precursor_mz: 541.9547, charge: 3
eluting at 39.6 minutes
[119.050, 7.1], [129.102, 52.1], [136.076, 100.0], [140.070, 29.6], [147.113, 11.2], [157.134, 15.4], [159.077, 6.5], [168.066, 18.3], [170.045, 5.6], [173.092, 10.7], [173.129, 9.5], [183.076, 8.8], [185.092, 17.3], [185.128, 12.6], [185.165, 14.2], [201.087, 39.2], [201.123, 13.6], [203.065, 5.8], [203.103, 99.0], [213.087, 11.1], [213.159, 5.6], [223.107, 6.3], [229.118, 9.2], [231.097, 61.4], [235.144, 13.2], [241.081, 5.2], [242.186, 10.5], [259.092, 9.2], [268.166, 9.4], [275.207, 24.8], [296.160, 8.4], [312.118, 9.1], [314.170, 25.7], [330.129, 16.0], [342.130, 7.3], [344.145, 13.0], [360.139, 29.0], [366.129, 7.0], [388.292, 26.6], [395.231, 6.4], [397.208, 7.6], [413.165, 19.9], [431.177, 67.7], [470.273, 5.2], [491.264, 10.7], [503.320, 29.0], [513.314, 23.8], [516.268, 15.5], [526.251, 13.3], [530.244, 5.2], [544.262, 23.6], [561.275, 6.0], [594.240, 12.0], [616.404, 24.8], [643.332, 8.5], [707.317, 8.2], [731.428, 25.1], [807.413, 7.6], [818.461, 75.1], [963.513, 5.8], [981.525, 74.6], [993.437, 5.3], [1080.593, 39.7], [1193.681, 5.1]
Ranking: {"TEEAIVYSDIDLKK": "99%"}
Modifications: none
Molecular formula: C72H118N16O26
Calculated monoisotopic mass: 1622.8403 Da
Protein match: Omega-amidase NIT2 (NIT2, Q9NQR4)
Taxon: Homo sapiens
Residues the ladder does not order: T1-E2
Identified fragments:
[119.050, 7.1] = none, [129.102, 52.1] = y1-18, [136.076, 100.0] = immonium Y, [140.070, 29.6] = none, [147.113, 11.2] = y1, [157.134, 15.4] = int AI-28, [159.077, 6.5] = none, [168.066, 18.3] = none, [170.045, 5.6] = none, [173.092, 10.7] = int EA-28, [173.129, 9.5] = none, [183.076, 8.8] = int EA-18, [185.092, 17.3] = none, [185.128, 12.6] = int AI, [185.165, 14.2] = int IV-28, [201.087, 39.2] = int EA, [201.123, 13.6] = int DI-28, [203.065, 5.8] = int SD, [203.103, 99.0] = a2, [213.087, 11.1] = b2-18, [213.159, 5.6] = int IV, [223.107, 6.3] = none, [229.118, 9.2] = int DI, [231.097, 61.4] = b2, [235.144, 13.2] = none, [241.081, 5.2] = int EE-18, [242.186, 10.5] = int LK, [259.092, 9.2] = int EE, [268.166, 9.4] = none, [275.207, 24.8] = y2, [296.160, 8.4] = int EAI-18, [312.118, 9.1] = int EEA-18, [314.170, 25.7] = int EAI, [330.129, 16.0] = int EEA, [342.130, 7.3] = b3-18, [344.145, 13.0] = int DID, [360.139, 29.0] = b3, [366.129, 7.0] = int YSD, [388.292, 26.6] = y3, [395.231, 6.4] = none, [397.208, 7.6] = none, [413.165, 19.9] = b4-18, [431.177, 67.7] = b4, [470.273, 5.2] = none, [491.264, 10.7] = y8^2, [503.320, 29.0] = y4, [513.314, 23.8] = none, [516.268, 15.5] = a5, [526.251, 13.3] = b5-18, [530.244, 5.2] = none, [544.262, 23.6] = b5, [561.275, 6.0] = none, [594.240, 12.0] = none, [616.404, 24.8] = y5, [643.332, 8.5] = b6, [707.317, 8.2] = none, [731.428, 25.1] = y6, [807.413, 7.6] = none, [818.461, 75.1] = y7, [963.513, 5.8] = y8-18, [981.525, 74.6] = y8, [993.437, 5.3] = none, [1080.593, 39.7] = y9, [1193.681, 5.1] = y10

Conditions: This one is from Homo sapiens. The experiment used HCD for fragmentation.